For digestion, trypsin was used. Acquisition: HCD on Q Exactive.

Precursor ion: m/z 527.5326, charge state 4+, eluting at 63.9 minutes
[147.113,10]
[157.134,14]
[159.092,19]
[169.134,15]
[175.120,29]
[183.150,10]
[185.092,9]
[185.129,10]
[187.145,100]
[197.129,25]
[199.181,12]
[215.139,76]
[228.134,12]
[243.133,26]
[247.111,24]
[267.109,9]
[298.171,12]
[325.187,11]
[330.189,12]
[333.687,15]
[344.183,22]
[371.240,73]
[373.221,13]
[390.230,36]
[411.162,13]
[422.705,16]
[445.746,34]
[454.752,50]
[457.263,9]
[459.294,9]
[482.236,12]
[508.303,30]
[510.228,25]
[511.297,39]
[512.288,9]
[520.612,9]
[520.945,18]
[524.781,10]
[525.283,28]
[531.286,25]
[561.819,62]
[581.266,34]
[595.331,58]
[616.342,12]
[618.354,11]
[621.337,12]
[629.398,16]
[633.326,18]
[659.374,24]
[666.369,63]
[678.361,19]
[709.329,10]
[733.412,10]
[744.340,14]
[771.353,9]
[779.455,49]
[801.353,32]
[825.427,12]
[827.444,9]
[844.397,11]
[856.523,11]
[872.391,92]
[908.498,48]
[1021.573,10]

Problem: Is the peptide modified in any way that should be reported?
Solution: Negative.

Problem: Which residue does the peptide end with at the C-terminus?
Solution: R (arginine).

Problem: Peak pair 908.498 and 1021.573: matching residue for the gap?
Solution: For a gap of 113.075, the match is leucine or isoleucine (L/I), with residue mass 113.084.

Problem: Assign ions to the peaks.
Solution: 157.134 is int AI-CO, 169.134 is int PV-CO, 175.120 is y1, 185.129 is int AI, 187.145 is int IT-CO, 197.129 is int PV, 215.139 is int IT, 243.133 is int LE, 267.109 is int EH, 298.171 is y5++, 333.687 is y6++, 344.183 is int TLE, 371.240 is y3, 390.230 is y7++, 411.162 is b4, 445.746 is y8-H2O++, 454.752 is y8++, 457.263 is int ITLE, 482.236 is a5, 508.303 is y4, 510.228 is b5, 511.297 is y9++, 561.819 is y10++, 581.266 is b6, 595.331 is y5, 618.354 is y11++, 666.369 is y6, 744.340 is b7, 779.455 is y7, 801.353 is b8, 844.397 is a9, 872.391 is b9, 908.498 is y8, 1021.573 is y9

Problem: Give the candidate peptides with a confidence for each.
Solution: GSEHVAYGAITLELASHPVR [firm, 99%]

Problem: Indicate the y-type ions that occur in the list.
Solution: y1, y3, y4, y5, y6, y7, y8, y9, y10 and y11.

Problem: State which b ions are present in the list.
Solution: b4, b5, b6, b7, b8 and b9.